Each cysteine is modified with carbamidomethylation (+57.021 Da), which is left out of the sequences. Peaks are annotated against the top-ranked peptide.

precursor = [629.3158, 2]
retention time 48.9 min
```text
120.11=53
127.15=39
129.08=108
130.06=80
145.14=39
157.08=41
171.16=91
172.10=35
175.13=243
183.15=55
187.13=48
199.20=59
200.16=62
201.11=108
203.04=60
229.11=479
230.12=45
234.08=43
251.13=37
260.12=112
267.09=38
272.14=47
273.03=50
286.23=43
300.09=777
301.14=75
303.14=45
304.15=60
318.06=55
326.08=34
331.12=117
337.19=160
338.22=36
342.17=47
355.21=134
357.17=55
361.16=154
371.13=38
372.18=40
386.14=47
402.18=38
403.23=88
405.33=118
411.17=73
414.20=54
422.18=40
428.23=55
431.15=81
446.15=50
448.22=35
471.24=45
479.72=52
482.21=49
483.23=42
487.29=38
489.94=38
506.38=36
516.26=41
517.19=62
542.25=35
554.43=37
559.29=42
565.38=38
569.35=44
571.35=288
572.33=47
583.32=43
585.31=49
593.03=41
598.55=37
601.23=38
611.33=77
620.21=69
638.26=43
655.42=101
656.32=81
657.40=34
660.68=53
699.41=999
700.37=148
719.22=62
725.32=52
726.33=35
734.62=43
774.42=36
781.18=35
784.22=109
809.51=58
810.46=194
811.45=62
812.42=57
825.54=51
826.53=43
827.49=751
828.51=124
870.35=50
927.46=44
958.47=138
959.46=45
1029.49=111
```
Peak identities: 157.08 -> y1-18, 175.13 -> y1, 201.11 -> a2, 229.11 -> b2, 272.14 -> a3, 300.09 -> b3, 304.15 -> y2, 361.16 -> y3, 403.23 -> a4, 405.33 -> y8-18^2+, 431.15 -> b4, 542.25 -> b5-17, 559.29 -> b5, 571.35 -> y5, 572.33 -> y5 iso1, 611.33 -> y6-17, 699.41 -> y7, 700.37 -> y7 iso1, 784.22 -> b8, 809.51 -> y8-18, 810.46 -> y8-17, 811.45 -> y8-17 iso1, 827.49 -> y8, 828.51 -> y8 iso1, 958.47 -> y9, 959.46 -> y9 iso1, 1029.49 -> y10
Interpretation: LDAMQAGPLGER (very high, 99%)
Modifications: none
Molecular formula: C52H88N16O18S
Theoretical neutral mass: 1256.6183 Da
Error: -1.0 ppm
Bond coverage: 9 of 11
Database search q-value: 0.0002
Neutral mass: 1256.617 Da
Order not fixed by the main ion series: L1-D2, A6-G7

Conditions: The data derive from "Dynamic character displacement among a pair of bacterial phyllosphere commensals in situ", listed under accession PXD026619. Species in the dataset: Rhizobium sp. Leaf68 and Sphingomonas sp. Leaf257. Digestion enzyme: trypsin. The measurements used Orbitrap Fusion as the mass spectrometer and HCD for fragmentation. Expect fragment mass errors of up to 0.5 m/z.